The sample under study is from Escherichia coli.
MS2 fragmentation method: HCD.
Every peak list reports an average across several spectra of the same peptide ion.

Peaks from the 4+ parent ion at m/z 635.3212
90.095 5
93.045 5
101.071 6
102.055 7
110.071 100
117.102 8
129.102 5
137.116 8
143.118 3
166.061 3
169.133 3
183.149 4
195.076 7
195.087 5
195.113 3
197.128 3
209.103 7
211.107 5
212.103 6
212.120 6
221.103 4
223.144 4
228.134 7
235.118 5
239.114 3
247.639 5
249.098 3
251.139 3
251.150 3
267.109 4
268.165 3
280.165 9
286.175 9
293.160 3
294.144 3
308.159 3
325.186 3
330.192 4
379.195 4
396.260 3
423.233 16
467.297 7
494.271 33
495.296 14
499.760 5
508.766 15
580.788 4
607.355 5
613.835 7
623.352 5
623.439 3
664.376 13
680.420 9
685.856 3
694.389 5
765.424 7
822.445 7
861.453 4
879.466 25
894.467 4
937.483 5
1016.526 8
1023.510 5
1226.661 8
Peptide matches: {"VQMLAQAAEEHPLHGGTGIAH[Carbamidomethyl]TR[Carbamidomethyl]": 0.15, "VQM[Carbamidomethyl]LAQAAEEHPLHGGTGIAHTR[Carbamidomethyl]": 0.15, "VQMLAQAAEEHPLH[Carbamidomethyl]GGTGIAHTR[Carbamidomethyl]": 0.15, "VQMLAQAAEEH[Carbamidomethyl]PLHGGTGIAHTR[Carbamidomethyl]": 0.10}
The site of the modification is ambiguous.
Annotation under the best match:
m/z 101.071: imm. Q
m/z 102.055: imm. E
m/z 110.071: imm. H
m/z 211.107: b2-NH3+
m/z 228.134: b2+
m/z 694.389: y5-NH3+